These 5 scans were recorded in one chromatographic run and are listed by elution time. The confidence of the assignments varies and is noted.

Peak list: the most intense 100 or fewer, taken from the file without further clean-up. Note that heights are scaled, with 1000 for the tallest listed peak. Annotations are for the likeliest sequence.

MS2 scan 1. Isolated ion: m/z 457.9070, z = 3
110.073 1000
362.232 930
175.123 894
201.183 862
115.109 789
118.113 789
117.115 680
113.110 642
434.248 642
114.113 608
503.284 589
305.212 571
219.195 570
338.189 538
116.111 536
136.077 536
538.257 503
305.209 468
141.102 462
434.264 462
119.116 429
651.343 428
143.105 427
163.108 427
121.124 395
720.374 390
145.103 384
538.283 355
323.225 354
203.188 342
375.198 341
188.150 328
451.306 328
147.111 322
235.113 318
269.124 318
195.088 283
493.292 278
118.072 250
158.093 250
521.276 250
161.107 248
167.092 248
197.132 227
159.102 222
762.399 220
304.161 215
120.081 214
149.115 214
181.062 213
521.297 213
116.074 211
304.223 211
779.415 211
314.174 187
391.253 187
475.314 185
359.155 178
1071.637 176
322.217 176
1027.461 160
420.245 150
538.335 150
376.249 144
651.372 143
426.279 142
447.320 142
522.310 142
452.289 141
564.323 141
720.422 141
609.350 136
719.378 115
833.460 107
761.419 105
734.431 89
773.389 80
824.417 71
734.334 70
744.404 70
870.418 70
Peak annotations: y2 304.161 | y3 375.198 | y4 538.257 | y5 651.343 | y6 779.415 | b1 434.248 | b2 521.297 | b4 720.374 | b5 833.460 | y1-NH3 158.093 | b2-H2O 503.284 | a2 493.292 | a3 564.323 | imm. Y 136.077 | cleaved tag 305.212 | reporter ion 113.110 | reporter ion 114.113 | reporter ion 115.109 | reporter ion 116.111 | reporter ion 117.115 | reporter ion 118.113 | reporter ion 119.116
Possible sequences:
#1 (itraq8)-ESAQIYAER via the M+1 peak	99%
Bond coverage: 7 of 8
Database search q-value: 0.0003
Precursor neutral mass: 1370.699 Da (M+1 peak)

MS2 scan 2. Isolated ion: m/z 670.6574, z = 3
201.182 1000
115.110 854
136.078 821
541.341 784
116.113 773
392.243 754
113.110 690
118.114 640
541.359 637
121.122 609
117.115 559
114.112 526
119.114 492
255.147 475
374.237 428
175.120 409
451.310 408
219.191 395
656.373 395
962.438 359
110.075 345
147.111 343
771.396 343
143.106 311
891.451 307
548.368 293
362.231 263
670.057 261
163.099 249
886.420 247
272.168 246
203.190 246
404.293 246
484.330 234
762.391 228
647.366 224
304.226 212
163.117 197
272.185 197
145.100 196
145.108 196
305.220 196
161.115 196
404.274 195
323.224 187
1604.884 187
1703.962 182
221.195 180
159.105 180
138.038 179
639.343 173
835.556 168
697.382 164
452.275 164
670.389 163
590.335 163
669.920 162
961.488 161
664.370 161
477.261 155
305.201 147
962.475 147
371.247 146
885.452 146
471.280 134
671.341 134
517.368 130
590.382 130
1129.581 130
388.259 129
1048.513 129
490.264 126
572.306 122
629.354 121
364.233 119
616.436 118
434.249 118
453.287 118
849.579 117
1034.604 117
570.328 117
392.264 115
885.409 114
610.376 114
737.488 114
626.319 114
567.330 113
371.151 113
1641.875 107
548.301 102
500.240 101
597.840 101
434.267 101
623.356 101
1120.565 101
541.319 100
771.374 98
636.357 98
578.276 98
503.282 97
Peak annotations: y1 175.120 | y2 272.168 | y3 371.247 | y4 484.330 | y5 541.341 | y6 656.373 | y7 771.396 | y8 885.452 | y9 1048.513 | b1 392.243 | b3 590.335 | b4 647.366 | b5 762.391 | b6 891.451 | b7 962.475 | y2-NH3 255.147 | y6-NH3 639.343 | b2-H2O 471.280 | b4-H2O 629.354 | imm. Y 136.078 | reporter ion 113.110 | reporter ion 114.112 | reporter ion 115.110 | reporter ion 116.113 | reporter ion 117.115 | reporter ion 118.114 | reporter ion 119.114 | reporter ion 121.122
Possible sequences:
#1 (itraq8)-SPTGN(deam)EAYNDN(deam)GLVPR	98%
Mass error: -7.0 ppm
Bond coverage: 14 of 15
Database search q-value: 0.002
Precursor neutral mass: 2008.950 Da

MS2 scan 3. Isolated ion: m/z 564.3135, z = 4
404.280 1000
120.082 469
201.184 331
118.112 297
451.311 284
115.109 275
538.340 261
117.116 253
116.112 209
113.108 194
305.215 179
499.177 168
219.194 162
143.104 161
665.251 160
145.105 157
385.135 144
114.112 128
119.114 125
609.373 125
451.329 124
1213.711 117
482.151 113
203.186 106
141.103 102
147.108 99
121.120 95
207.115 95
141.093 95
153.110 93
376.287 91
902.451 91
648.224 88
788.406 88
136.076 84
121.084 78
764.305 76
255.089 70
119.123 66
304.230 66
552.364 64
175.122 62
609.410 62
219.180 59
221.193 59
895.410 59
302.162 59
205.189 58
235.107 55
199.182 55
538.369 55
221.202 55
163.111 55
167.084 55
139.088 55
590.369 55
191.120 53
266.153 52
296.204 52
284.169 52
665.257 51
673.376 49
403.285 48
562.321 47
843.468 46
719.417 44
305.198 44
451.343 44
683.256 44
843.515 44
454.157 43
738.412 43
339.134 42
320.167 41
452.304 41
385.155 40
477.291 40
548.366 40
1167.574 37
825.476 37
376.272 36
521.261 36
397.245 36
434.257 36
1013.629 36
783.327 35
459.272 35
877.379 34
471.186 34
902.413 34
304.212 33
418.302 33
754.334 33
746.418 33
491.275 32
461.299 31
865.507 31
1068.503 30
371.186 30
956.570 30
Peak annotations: y1 451.311 | y2 538.340 | y3 609.373 | y3++ 305.198 | y5 843.468 | y6 956.570 | b1 404.280 | b4 673.376 | b5 788.406 | b6 902.451 | y5-H2O 825.476 | b8-H2O 1068.503 | b9-H2O 1167.574 | a1 376.287 | PGN(deam)D internal 385.135 | PSVL internal 397.245 | PGN(deam)DN internal 499.177 | reporter ion 113.108 | reporter ion 114.112 | reporter ion 115.109 | reporter ion 116.112 | reporter ion 117.116 | reporter ion 118.112 | reporter ion 119.114 | reporter ion 119.123 | reporter ion 121.120
Possible sequences:
#1 (itraq8)-VPGN(deam)DNPSVLISFASK(itraq8)	95%
Mass error: -9.6 ppm
Bond coverage: 9 of 15
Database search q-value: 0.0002
Precursor neutral mass: 2253.225 Da

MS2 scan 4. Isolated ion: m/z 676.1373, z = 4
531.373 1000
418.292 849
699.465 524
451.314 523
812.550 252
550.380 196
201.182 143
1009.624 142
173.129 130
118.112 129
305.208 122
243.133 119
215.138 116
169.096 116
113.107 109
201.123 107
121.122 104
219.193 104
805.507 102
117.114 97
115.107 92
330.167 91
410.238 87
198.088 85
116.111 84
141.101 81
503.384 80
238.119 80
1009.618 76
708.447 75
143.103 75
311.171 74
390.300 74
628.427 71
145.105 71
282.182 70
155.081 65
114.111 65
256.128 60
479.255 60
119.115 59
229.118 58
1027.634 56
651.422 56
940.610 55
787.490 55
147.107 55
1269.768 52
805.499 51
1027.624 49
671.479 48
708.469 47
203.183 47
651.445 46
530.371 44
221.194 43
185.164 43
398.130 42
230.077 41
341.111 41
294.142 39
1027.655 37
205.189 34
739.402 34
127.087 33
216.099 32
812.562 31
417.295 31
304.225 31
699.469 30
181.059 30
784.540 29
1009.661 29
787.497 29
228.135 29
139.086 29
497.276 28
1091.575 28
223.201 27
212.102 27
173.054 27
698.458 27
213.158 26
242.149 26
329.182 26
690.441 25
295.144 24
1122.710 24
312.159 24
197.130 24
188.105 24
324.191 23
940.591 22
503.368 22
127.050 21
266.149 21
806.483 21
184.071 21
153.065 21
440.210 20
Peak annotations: y1 451.314 | y2 550.380 | y3 651.445 | y4 708.447 | y5 805.507 | y9 1091.575 | b1 418.292 | b2 531.373 | b3 628.427 | b4 699.469 | b5 812.550 | b6 940.610 | b7 1027.655 | b9 1269.768 | y4-H2O 690.441 | y5-H2O 787.497 | b7-H2O 1009.624 | b8-H2O 1122.710 | a1 390.300 | a2 503.384 | GP-CO internal 127.087 | PA-CO internal 141.101 | GP internal 155.081 | PA internal 169.096 | GN(deam) internal 173.054 | SI-CO internal 173.129 | IV-CO internal 185.164 | QS-H2O internal 198.088 | SI internal 201.123 | GGP internal 212.102 | IV internal 213.158 | IE-CO internal 215.138 | QS internal 216.099 | VE internal 229.118 | GN(deam)G internal 230.077 | PGT-H2O internal 238.119 | IQ internal 242.149 | IE internal 243.133 | PGT internal 256.128 | IPA internal 282.182 | IQS-H2O internal 311.171 | IQS internal 329.182 | SIE internal 330.167 | PAIQ internal 410.238 | reporter ion 113.107 | reporter ion 114.111 | reporter ion 115.107 | reporter ion 116.111 | reporter ion 117.114 | reporter ion 118.112 | reporter ion 119.115 | reporter ion 121.122
Possible sequences:
#1 (itraq8)-LIPAIQSIEIVEGN(deam)GGPGTVK(itraq8)	85%
Mass error: -11.9 ppm
Bond coverage: 14 of 20
Precursor neutral mass: 2700.520 Da

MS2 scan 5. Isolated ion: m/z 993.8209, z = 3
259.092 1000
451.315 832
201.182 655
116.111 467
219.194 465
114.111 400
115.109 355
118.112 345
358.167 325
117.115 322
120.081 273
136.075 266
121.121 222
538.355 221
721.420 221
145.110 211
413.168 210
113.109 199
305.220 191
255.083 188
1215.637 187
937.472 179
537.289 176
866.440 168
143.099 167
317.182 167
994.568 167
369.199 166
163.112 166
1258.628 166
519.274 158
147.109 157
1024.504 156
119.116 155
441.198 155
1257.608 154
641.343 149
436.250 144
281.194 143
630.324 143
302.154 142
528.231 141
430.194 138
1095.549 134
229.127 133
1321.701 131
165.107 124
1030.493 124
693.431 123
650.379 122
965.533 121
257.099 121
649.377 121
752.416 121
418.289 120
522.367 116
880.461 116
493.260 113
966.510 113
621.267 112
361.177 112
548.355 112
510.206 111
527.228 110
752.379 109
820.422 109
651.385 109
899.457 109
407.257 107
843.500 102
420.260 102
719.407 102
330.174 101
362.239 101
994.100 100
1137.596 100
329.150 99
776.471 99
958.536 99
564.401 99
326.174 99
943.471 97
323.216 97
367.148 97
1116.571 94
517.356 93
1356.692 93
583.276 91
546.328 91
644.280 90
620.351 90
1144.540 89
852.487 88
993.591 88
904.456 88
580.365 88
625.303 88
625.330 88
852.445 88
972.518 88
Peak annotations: y1 451.315 | y2 580.365 | y4 752.416 | y6 966.510 | y7 1095.549 | b1 362.239 | b4 752.379 | b5 899.457 | b6 1030.493 | b7 1144.540 | b8 1257.608 | b9 1356.692 | reporter ion 113.109 | reporter ion 114.111 | reporter ion 115.109 | reporter ion 116.111 | reporter ion 117.115 | reporter ion 118.112 | reporter ion 119.116 | reporter ion 121.121
Possible sequences:
#1 (itraq8)-GFDQFMNLVVDNTVEVN(deam)GN(deam)EK(itraq8)	60%
#2 (itraq8)-GFDQFMNLVVDN(deam)TVEVNGN(deam)EK(itraq8)	15%
#3 (itraq8)-GFDQFMNLVVDN(deam)TVEVN(deam)GNEK(itraq8)	5%
These differ only in where the modification sits.
Precursor neutral mass: 2978.441 Da

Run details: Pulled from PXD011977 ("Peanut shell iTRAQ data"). The sample derives from Arachis hypogaea. Sample conditions: run type: fraction series; material: shell; extract: high-pH reversed-phase peptide fraction; itraq channels: mixed treatment conditions. The proteins had been digested by trypsin. Run on TripleTOF 5600.